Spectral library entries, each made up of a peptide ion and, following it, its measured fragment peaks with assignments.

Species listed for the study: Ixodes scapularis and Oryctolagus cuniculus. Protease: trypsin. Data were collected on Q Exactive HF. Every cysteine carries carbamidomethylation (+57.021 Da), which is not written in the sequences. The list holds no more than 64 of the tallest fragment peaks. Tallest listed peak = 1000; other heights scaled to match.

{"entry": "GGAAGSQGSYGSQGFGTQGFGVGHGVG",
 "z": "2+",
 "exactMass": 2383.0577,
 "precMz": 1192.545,
 "moz": [175.1202, 186.0893, 195.0893, 198.0888, 204.0880, 252.1110, 255.1106, 257.1261, 269.1261, 288.1480, 308.0913, 312.1317, 314.1481, 323.1840, 351.1798, 366.1416, 369.1894, 383.1703, 391.1738, 408.2016, 426.2120, 439.3322, 507.2717, 525.2839, 555.2715, 568.2457, 582.3039, 654.3469, 655.2822, 711.3572, 729.3815, 768.3834, 786.3976, 800.3446, 818.3519, 897.4347, 914.4686, 944.5461, 962.4160, 997.4806, 1015.4924, 1054.5277, 1072.5280, 1086.5637, 1090.4655, 1201.5870, 1202.5725, 1219.5879, 1220.6072, 1260.6346, 1276.6173, 1387.6599, 1491.7025, 1530.7307, 1548.7361, 1711.8087, 1712.7990, 1713.7705, 1714.8120, 1781.8007, 1799.8334, 1855.8639, 1856.8279, 1857.8779],
 "int": [203, 134, 446, 109, 320, 118, 246, 117, 105, 111, 782, 108, 126, 119, 435, 321, 371, 343, 623, 277, 703, 111, 303, 271, 111, 104, 797, 103, 118, 221, 135, 130, 974, 116, 361, 467, 226, 729, 115, 201, 284, 238, 889, 105, 206, 251, 242, 248, 215, 126, 1000, 415, 240, 232, 792, 301, 358, 106, 106, 127, 127, 392, 430, 220],
 "assignment": ["", "b3", "internal GH", "", "", "internal GHG", "", "b4", "", "", "", "", "b5", "", "y4-H2O", "", "y4", "b6-H2O", "", "", "y5", "", "", "y6", "", "b8-H2O", "y7", "", "b9-H2O", "", "y8", "", "y9", "", "b10-H2O", "y10-NH3", "y10", "", "b12-H2O", "y11-H2O", "y11", "y12-H2O", "y12", "", "b13-H2O", "y13-H2O", "y13-NH3", "y13", "", "", "y14", "y15-NH3", "y16", "y17-H2O", "y17", "y18", "y18 13C", "", "", "y19-NH3", "", "y20", "", ""]}
How sure: 0.99

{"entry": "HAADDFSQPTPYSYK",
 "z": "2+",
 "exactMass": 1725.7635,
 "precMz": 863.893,
 "moz": [122.0821, 129.1030, 130.0874, 136.0766, 136.0880, 147.1140, 181.1101, 182.0575, 200.0679, 209.1048, 217.0836, 233.1297, 238.1199, 261.1246, 262.1317, 271.1054, 280.1411, 289.1175, 308.0918, 310.1776, 330.1481, 343.1632, 348.1580, 386.2180, 395.1697, 397.2110, 461.1514, 483.2282, 492.1866, 493.2083, 510.1976, 511.2083, 629.2949, 639.3180, 657.3362, 700.3427, 718.8651, 719.3690, 744.3003, 813.4280, 837.4377, 854.3466, 854.8894, 855.4289, 865.5076, 872.3579, 884.4680, 885.4715, 956.5184, 966.4639, 1052.4492, 1070.4850, 1181.6013, 1182.5978, 1217.5940, 1239.6255, 1330.5778, 1332.6353, 1437.7366, 1447.6487, 1518.6859, 1519.6875, 1520.7092, 1589.7252],
 "int": [603, 141, 81, 85, 117, 163, 348, 190, 99, 1000, 99, 99, 80, 80, 312, 167, 79, 87, 216, 157, 100, 138, 141, 200, 199, 302, 93, 86, 122, 90, 292, 102, 128, 86, 834, 300, 128, 336, 115, 169, 89, 227, 107, 768, 108, 448, 119, 130, 93, 139, 160, 310, 116, 132, 162, 111, 82, 109, 123, 151, 339, 391, 174, 143],
 "assignment": ["", "y1-H2O", "y1-NH3", "immonium Y", "", "y1", "a2", "", "", "b2", "", "internal PY-CO", "", "internal PY", "b3-H2O", "", "b3", "", "", "y2", "internal PYS-H2O", "", "internal PYS", "", "b4", "y3", "", "", "b5-H2O", "", "b5", "", "", "y5-H2O", "", "", "", "", "b7", "", "", "b8-H2O", "precursor-H2O^2+", "y7", "", "b8", "", "", "", "y8-NH3", "b10-H2O", "", "", "", "y10", "", "b12", "", "", "y12", "y13", "y13 13C", "", "y14"]}
How sure: 0.99

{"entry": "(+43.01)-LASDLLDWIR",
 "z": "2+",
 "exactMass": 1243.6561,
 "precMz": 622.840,
 "moz": [86.0973, 87.0450, 89.0606, 104.0715, 122.0821, 129.1031, 132.0558, 132.0652, 133.0870, 157.0982, 157.1344, 175.1197, 177.1133, 185.1298, 219.0779, 228.1356, 251.1272, 256.0943, 288.2052, 308.0911, 412.1862, 430.1966, 474.2855, 589.3165, 702.4014, 815.4762],
 "int": [107, 13, 80, 109, 1000, 186, 45, 11, 66, 178, 25, 41, 29, 22, 53, 79, 39, 12, 22, 11, 11, 28, 61, 58, 52, 24],
 "assignment": ["immonium L/I", "", "", "", "", "a1", "", "", "", "b1", "", "y1", "", "", "", "b2", "", "", "y2", "", "b4-H2O", "b4", "y3", "y4", "y5", "y6"]}
How sure: 0.90

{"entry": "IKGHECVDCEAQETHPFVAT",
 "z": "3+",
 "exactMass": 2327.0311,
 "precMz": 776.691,
 "moz": [173.0934, 191.1040, 217.1352, 245.1299, 290.0829, 324.1324, 344.1995, 358.1411, 415.1616, 415.2340, 436.2706, 470.2236, 534.2966, 550.2399, 565.3152, 567.2545, 569.2577, 614.7619, 627.3123, 645.7988, 650.2835, 651.2773, 653.3526, 653.7991, 665.2975, 670.9681, 680.6385, 711.3478, 714.3058, 725.3436, 738.3302, 740.3718, 745.3682, 746.8381, 747.3303, 778.4045, 802.3854, 822.3874, 824.4156, 859.4116, 884.3869, 889.3879, 897.8876, 898.3899, 901.4515, 910.4460, 916.4302, 939.4421, 951.4720, 981.4860, 1005.9494, 1008.4924, 1011.4811, 1012.4814, 1019.9490, 1029.5165, 1055.4868, 1069.4861, 1079.4980, 1100.5377, 1105.0031, 1193.5334, 1228.5092, 1299.5574],
 "int": [321, 226, 222, 338, 131, 130, 243, 304, 541, 187, 142, 268, 218, 222, 157, 129, 154, 347, 145, 225, 265, 134, 162, 168, 133, 156, 129, 130, 141, 146, 257, 167, 165, 237, 1000, 188, 162, 158, 254, 322, 128, 132, 262, 344, 166, 245, 891, 402, 451, 273, 182, 308, 160, 222, 347, 157, 216, 413, 149, 241, 217, 161, 141, 140],
 "assignment": ["y2-H2O", "y2", "", "", "", "internal GHE", "internal PFV", "", "", "internal PFVA", "b4", "b8^2+", "y5", "b9^2+", "b5", "", "", "b10^2+", "", "", "b11^2+", "", "y6-H2O", "", "", "", "", "", "b12^2+", "b6", "", "", "", "", "", "", "", "", "b7", "", "", "", "b15^2+", "b15^2+ 13C", "y8", "", "", "b8", "", "", "", "", "", "y9-NH3", "b17^2+", "y9", "", "b18^2+", "", "y10", "b19^2+", "", "b10", "b11"]}
How sure: 0.99

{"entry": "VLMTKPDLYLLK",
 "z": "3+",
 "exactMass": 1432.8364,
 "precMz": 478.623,
 "moz": [104.0536, 104.0715, 110.0727, 120.0817, 122.0821, 129.1032, 130.0873, 132.1028, 136.0767, 147.1137, 155.0828, 155.1192, 160.0802, 169.1347, 173.0934, 173.1297, 175.1209, 183.0780, 185.1663, 199.1821, 200.1412, 201.1248, 203.1407, 205.1011, 207.1145, 212.1413, 213.1611, 217.0994, 217.1383, 227.1770, 230.1513, 231.1152, 231.1726, 233.0971, 235.1097, 260.1993, 262.1418, 267.1160, 288.2064, 326.1731, 330.1840, 331.2115, 341.2464, 364.7282, 399.1688, 409.2100, 435.2743, 457.7242, 470.7166, 489.2401, 495.3080, 522.2955, 602.3226, 609.3276, 611.3525, 614.3558, 631.4028, 649.4368, 668.3932, 728.4487, 756.4000, 861.5132, 989.6133, 1090.6600],
 "int": [33, 116, 15, 283, 1000, 371, 59, 39, 36, 90, 30, 18, 28, 43, 21, 20, 39, 26, 285, 80, 57, 28, 26, 16, 28, 27, 71, 19, 26, 82, 80, 30, 30, 22, 24, 28, 64, 16, 21, 23, 26, 50, 22, 43, 30, 70, 46, 22, 25, 24, 46, 53, 37, 104, 46, 21, 15, 27, 26, 43, 29, 229, 28, 30],
 "assignment": ["immonium M", "", "", "", "", "y1-H2O", "y1-NH3", "", "immonium Y", "y1", "", "", "", "", "", "", "", "", "a2", "", "", "", "", "", "", "", "b2", "", "", "", "", "", "", "", "", "y2", "", "", "", "internal PDL", "", "", "", "", "", "", "", "", "", "internal PDLY", "y8^2+", "", "internal PDLYL", "", "y10^2+", "", "", "y5", "", "", "", "y7", "y8", "y9"]}
How sure: 0.99